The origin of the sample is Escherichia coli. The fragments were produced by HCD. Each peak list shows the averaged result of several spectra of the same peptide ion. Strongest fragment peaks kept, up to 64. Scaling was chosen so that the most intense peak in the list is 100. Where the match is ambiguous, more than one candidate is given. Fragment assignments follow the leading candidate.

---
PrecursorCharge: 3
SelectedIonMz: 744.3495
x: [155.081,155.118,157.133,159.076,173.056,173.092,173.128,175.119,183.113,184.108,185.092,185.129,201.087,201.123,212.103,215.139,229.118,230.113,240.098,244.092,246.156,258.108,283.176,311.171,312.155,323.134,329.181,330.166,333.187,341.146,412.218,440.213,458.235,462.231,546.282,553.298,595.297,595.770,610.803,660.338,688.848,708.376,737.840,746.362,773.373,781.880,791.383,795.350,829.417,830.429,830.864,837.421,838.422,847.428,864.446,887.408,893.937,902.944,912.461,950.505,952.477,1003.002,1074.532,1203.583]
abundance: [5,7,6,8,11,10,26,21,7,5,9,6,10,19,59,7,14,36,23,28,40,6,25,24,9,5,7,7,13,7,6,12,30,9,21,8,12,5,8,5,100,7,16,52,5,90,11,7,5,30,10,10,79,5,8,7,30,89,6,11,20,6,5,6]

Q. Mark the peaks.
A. 175.119 is y1 +R | 333.187 is y3 +AS | 462.231 is y4 +E | 737.840 is y13++ | 795.350 is y14++ +D | 830.864 is y15++ +A | 887.408 is y16++ +L | 230.113 is b3 +GAT | 329.181 is b4 +V | 546.282 is y10-H3PO4++ | 610.803 is y11-H3PO4++ | 660.338 is y12-H3PO4++ | 688.848 is y13-H3PO4++ | 746.362 is y14-H3PO4++ | 781.880 is y15-H3PO4++ | 838.422 is y16-H3PO4++ | 902.944 is y17-H3PO4++ | 952.477 is y18-H3PO4++ | 1003.002 is y19-H3PO4++ | 212.103 is b3-H2O | 311.171 is b4-H2O | 440.213 is b5-H2O | 553.298 is b6-H2O | 155.081 is internal AT-H2O | 157.133 is internal LA-CO | 159.076 is internal AS | 173.056 is internal DG | 173.092 is internal AT | 173.128 is internal TV-CO | 183.113 is internal TV-H2O | 185.129 is internal LA | 201.087 is internal EA | 201.123 is internal TV | 229.118 is internal VE | 244.092 is internal ADG | 312.155 is internal TVE-H2O | 330.166 is internal TVE

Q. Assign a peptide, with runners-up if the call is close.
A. GATVELADGVEGYLRAS[+79.9663]EASR
Assignment confidence: almost certain, 98%

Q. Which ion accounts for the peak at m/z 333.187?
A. m/z 333.187: y3, the last 3 residues (ASR), charge 1+.

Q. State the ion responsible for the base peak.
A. Assignment for m/z 688.848: y13-H3PO4++, i.e. the last 13 residues (GVEGYLRASEASR), charge 2+ after loss of phosphoric acid.